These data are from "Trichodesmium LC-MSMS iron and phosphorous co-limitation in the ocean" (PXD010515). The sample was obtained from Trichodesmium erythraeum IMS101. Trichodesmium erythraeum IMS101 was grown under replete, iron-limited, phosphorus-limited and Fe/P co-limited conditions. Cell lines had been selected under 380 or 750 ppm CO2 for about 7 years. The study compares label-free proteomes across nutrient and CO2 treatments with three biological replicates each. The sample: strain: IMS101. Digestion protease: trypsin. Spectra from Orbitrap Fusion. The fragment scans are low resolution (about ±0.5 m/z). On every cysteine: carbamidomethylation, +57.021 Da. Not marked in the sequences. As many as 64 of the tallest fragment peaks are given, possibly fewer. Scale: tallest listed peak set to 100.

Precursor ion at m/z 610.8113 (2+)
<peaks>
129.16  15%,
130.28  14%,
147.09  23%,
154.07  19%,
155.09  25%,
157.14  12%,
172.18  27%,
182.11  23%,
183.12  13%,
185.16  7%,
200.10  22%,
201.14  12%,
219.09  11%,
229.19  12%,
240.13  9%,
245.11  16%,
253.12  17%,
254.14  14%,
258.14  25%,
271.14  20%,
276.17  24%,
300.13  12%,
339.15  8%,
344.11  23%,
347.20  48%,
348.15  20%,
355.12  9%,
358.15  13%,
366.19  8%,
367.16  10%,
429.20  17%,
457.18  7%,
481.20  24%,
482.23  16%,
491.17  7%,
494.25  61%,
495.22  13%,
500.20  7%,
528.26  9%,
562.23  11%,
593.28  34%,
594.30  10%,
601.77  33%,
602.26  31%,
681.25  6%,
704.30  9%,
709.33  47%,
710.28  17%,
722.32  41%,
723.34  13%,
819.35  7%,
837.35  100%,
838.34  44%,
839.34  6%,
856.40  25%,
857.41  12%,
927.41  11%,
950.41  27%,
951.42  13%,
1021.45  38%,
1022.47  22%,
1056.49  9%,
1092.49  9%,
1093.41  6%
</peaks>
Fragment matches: y1-H2O (129.16); y1 (147.09); a2 (172.18); b2-H2O (182.11); b2 (200.10); b3-H2O (253.12); y2-H2O (258.14); b3 (271.14); y2 (276.17); y3 (347.20); b4-H2O (366.19); b4-NH3 (367.16); b5-H2O (481.20); y4 (494.25); y4 13C (495.22); y5 (593.28); y5 13C (594.30); precursor-H2O++ (601.77); y6-H2O (704.30); b7-H2O (709.33); y6 (722.32); y6 13C (723.34); y7-H2O (819.35); y7 (837.35); y7 13C (838.34); b8-H2O (856.40); b9-H2O (927.41); y8 (950.41); y8 13C (951.42); y9 (1021.45); y9 13C (1022.47); b10-H2O (1056.49); y10 (1092.49); y10 13C (1093.41)
Candidate sequences: {"QAALDEVFAEK": "99%"}
Formula: C54H85N13O19; Calculated mass: 1219.6085 Da; Error: -0.3 ppm; Intensity explained: 68%; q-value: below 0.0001; Taxon: Trichodesmium erythraeum; Observed mass: 1219.608 Da